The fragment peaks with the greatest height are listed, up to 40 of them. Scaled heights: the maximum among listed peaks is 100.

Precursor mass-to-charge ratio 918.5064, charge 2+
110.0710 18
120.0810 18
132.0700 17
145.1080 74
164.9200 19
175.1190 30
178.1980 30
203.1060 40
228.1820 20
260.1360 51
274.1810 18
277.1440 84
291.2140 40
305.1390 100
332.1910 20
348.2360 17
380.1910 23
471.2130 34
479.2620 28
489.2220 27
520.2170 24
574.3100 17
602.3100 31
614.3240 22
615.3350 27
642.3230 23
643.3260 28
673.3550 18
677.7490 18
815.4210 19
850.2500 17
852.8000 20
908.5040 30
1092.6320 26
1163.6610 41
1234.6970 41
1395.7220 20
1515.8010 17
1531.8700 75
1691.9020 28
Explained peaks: [(175.12, "y1"), (908.50, "y9"), (1092.63, "y11"), (1163.66, "y12"), (1234.70, "y13"), (1531.87, "y16"), (305.14, "b1"), (489.22, "b3"), (602.31, "b4"), (673.36, "b5"), (815.42, "b7"), (471.21, "b3-H2O"), (277.14, "a1"), (574.31, "a4"), (110.07, "imm H"), (145.11, "cleaved tag")]
Top candidate: (itraq4)-C(cam)PSIAAAIAAVNALHGR - 99%
Modifications: an iTRAQ 4-plex tag on the N-terminus and carbamidomethylation on C1; Elemental formula: C76[13C]3H134N25[15N]O22S; Mass error: +1.3 ppm; Explained intensity: 53%; Backbone bonds with an ion: 8 of 16; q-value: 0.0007; Protein: RNA-binding protein 39 (Rbm39, Q8VH51); Residues: 478-494; Observed mass: 1834.998 Da; Order taken from the database: P2-S3, A9-G16

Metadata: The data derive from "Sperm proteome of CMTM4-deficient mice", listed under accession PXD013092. Material from Mus musculus was analysed. Recorded for this sample: material: sperm; itraq mix: Cmtm4 knockout and wild type. The proteins were cleaved with trypsin. Measurements were performed with Q Exactive as the instrument.